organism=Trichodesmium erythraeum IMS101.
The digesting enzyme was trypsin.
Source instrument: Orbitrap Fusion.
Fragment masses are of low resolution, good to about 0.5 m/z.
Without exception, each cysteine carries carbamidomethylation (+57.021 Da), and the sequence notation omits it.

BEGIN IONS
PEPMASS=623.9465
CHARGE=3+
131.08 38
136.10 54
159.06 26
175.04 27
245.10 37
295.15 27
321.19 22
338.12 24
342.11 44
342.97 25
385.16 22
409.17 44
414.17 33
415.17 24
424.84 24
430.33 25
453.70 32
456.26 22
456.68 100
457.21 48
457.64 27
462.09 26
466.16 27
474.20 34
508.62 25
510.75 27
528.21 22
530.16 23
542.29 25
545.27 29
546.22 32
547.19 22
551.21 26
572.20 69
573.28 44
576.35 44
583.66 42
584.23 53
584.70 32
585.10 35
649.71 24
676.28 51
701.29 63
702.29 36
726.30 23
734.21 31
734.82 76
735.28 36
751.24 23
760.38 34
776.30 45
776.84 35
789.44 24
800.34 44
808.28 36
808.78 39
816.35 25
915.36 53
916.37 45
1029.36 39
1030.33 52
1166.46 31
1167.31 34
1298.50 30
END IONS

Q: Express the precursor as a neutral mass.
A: Result 1868.818 Da; calc: (m/z − 1.00728) × 3.

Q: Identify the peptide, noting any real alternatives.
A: SAPM[Oxidation]AVMHNDVEYAYR
How sure: 99%
Competing matches: nothing close

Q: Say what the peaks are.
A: 175.04: y1, 338.12: y2, 409.17: y3, 572.20: y4, 701.29: y5, 800.34: y6, 915.36: y7, 1029.36: y8, 1166.46: y9, 584.23: y9++, 466.16: y11+++, 734.82: y12++, 808.28: y13++, 159.06: b2, 474.20: b5, 1298.50: b12, 321.19: y2-NH3, 385.16: b4-H2O, 131.08: a2, 545.27: a6, 649.71: b12++ or y10++, 136.10: immonium Y, 702.29: y5 M+1

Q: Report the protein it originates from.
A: Xaa-Pro aminopeptidase (Tery_4599, Q10VZ9), residues 27 to 42.

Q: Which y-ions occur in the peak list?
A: y1, y2, y3, y4, y5, y6, y7, y8, y9, y11, y12 and y13.

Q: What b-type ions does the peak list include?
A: b2, b5 and b12.